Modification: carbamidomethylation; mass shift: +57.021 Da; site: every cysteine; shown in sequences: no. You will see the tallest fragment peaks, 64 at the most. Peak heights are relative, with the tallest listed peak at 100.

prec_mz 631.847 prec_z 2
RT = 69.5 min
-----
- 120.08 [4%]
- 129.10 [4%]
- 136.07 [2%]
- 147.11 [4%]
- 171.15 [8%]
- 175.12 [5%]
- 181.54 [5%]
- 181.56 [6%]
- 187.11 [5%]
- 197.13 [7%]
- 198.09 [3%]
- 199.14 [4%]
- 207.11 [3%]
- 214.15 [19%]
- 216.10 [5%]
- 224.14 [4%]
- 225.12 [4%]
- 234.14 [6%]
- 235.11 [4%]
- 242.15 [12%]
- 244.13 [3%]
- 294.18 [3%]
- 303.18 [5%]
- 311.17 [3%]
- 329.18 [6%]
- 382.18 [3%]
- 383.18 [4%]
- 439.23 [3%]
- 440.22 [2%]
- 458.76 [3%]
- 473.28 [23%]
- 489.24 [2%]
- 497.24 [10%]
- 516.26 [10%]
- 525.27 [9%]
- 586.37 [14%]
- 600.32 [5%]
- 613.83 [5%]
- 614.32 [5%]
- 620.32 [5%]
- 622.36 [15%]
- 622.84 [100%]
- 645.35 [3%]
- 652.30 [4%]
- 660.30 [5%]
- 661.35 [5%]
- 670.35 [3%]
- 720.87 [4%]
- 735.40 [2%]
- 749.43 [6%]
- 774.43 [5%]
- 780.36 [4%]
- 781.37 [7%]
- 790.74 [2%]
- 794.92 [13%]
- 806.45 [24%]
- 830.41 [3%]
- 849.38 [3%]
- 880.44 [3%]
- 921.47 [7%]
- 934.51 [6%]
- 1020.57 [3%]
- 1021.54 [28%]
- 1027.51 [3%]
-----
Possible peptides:
* QLSQGYLGLQR (confidence 99%)
Mods: none; Explained intensity: 59%; Cleavages seen: 8 of 10; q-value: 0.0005; Organism: Mus musculus; Observed mass: 1261.679 Da; Cleavage: one end was not made by the enzyme
Explained peaks:
immonium Y 136.07
y1 175.12
SQ-H2O internal 198.09
a2 214.15
SQ internal 216.10
b2-H2O 224.14
b2-NH3 225.12
b2 242.15
y2 303.18
b3-H2O 311.17
b3 329.18
b4-H2O 439.23
b4-NH3 440.22
y4 473.28
b5-NH3 497.24
y5 586.37
precursor-H2O^2 622.84
b6-NH3 660.30
y6 749.43
y7 806.45
b8-NH3 830.41
y8 934.51
y9 1021.54

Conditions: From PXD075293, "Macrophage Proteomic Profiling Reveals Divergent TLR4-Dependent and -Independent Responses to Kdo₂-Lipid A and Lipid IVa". Taxon: Mus musculus. Sample details: strain: immortalized bone-marrow-derived macrophages (iBMDM); material: cells; genotype: wild type; treatment: Pam3CSK4 priming then transfected Kdo2-lipid A (double stimulation); time: 6 h priming then 24 h transfection. Protease for the digest: trypsin. For these measurements the instrument was LTQ Orbitrap Elite and fragmentation was done by HCD.